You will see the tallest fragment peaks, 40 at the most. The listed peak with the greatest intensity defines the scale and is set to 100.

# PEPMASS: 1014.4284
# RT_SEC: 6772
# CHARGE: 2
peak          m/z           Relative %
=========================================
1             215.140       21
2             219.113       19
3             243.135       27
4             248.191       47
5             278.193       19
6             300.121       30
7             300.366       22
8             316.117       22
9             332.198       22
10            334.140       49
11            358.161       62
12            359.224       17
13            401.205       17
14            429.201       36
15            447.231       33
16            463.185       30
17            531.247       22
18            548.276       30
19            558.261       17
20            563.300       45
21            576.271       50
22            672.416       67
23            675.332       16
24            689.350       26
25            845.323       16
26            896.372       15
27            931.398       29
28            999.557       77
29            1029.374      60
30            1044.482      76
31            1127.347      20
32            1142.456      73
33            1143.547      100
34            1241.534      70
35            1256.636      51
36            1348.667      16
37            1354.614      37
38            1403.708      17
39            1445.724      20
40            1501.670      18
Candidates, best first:
#1 LEDAFIVIS[Phospho]DS[Phospho]DGEEPK[Label:2H(4)]	near certain
Theoretical neutral mass: 2026.8363 Da | Explained intensity: 58% | Bond coverage: 9 of 16 | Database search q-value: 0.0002 | From protein: BRCA1-A complex subunit RAP80 (UIMC1, Q96RL1) | Protein's organism: Homo sapiens
Marked peaks: 215.140 is a2, 219.113 is int. AF, 243.135 is b2, 248.191 is y2, 316.117 is int. EDA, 332.198 is int. AFI, 334.140 is int. DAF, 358.161 is b3, 359.224 is y3-H2O, 401.205 is a4, 429.201 is b4, 463.185 is int. EDAF, 548.276 is a5, 558.261 is b5-H2O, 563.300 is y5, 576.271 is b5, 689.350 is b6, 845.323 is y7, 1029.374 is y9-H3PO4, 1127.347 is y9, 1142.456 is y10-H3PO4, 1241.534 is y11-H3PO4, 1354.614 is y12-H3PO4, 1501.670 is y13-H3PO4

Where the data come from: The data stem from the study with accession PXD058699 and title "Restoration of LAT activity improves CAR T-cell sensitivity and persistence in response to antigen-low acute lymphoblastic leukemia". The origin of the sample is Homo sapiens. Proteolysis: trypsin. Setup: Q Exactive HF-X, HCD.